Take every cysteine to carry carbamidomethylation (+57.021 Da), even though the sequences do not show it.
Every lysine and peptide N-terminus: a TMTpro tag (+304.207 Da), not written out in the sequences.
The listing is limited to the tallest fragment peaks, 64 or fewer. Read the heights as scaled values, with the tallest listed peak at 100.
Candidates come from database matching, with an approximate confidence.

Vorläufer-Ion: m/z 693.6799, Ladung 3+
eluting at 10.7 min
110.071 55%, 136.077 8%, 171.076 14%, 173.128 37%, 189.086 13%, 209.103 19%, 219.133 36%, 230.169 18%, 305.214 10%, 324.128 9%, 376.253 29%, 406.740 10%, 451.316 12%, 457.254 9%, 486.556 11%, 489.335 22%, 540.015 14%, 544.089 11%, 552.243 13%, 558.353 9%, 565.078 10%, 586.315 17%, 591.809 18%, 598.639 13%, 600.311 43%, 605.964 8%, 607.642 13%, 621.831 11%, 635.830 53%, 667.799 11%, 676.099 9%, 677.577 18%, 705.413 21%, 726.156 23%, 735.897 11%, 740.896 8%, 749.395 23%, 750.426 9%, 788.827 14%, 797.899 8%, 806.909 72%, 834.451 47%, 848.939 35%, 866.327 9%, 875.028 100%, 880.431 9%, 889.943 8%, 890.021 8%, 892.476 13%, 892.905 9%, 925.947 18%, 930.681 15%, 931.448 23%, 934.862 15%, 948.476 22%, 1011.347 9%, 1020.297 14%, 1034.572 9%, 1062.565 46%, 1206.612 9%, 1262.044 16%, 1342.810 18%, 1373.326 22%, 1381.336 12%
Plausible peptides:
#1 AISEELDHALNDM[Oxidation]TSI	high, 99%
Modified residues: oxidation on M13
Theoretical neutral mass: 2078.0162 Da
Share of listed intensity explained: 40%
Measured neutral mass: 2078.018 Da
Stretches of unproven order: S3-E4, L6-D7, L10-N11, S15-I16
Ion assignments:
110.071 imm H
219.133 y2
305.214 whole tag
324.128 int DHA
376.253 b1
489.335 b2
558.353 b3-H2O
600.311 b8²⁺
635.830 b9²⁺
705.413 b4
749.395 b11²⁺
797.899 b12-H2O²⁺
806.909 b12²⁺
834.451 b5
880.431 b13²⁺
1034.572 a7
1062.565 b7

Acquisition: The sample under study is from Homo sapiens. Recorded for this sample: run type: fraction series; material: spinal cord tissue; extract: high-pH reversed-phase peptide fraction; fraction: 43. Peptides were generated by digestion with trypsin. Spectra were recorded on Orbitrap Astral using HCD fragmentation.